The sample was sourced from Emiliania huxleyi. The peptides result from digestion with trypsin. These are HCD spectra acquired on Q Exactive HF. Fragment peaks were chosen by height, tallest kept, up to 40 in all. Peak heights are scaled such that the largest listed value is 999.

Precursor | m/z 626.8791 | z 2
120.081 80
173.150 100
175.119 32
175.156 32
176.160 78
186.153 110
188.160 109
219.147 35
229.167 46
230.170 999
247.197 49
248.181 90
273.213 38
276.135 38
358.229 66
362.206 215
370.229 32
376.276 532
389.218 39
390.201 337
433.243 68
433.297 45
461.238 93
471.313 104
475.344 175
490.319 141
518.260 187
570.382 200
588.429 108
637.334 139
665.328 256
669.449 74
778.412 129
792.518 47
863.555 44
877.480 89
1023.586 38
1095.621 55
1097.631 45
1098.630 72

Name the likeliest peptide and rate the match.
[+229.1629]-C[+57.0215]AGFLVK[+229.1629] (confident, 99%)

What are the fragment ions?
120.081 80 immonium F
173.150 100 unassigned
175.119 32 unassigned
175.156 32 unassigned
176.160 78 unassigned
186.153 110 unassigned
188.160 109 unassigned
219.147 35 unassigned
229.167 46 unassigned
230.170 999 tag ion
247.197 49 unassigned
248.181 90 unassigned
273.213 38 unassigned
276.135 38 AGF internal
358.229 66 unassigned
362.206 215 a1
370.229 32 unassigned
376.276 532 y1
389.218 39 AGFL internal
390.201 337 b1
433.243 68 a2
433.297 45 unassigned
461.238 93 b2
471.313 104 unassigned
475.344 175 y2
490.319 141 unassigned
518.260 187 b3
570.382 200 unassigned
588.429 108 y3
637.334 139 a4
665.328 256 b4
669.449 74 unassigned
778.412 129 b5
792.518 47 y5
863.555 44 y6
877.480 89 b6
1023.586 38 unassigned
1095.621 55 unassigned
1097.631 45 unassigned
1098.630 72 unassigned

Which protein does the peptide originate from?
Phosphoglycerate kinase (EMIHUDRAFT_442739, R1F8J4), residues 188 to 194 (shared; other genes: 1).

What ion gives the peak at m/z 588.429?
mz=588.429; ion=y3; description=the last 3 residues (LVK), charge 1+

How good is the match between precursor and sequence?
Theoretical m/z = 626.8780, thus error = +1.7 ppm.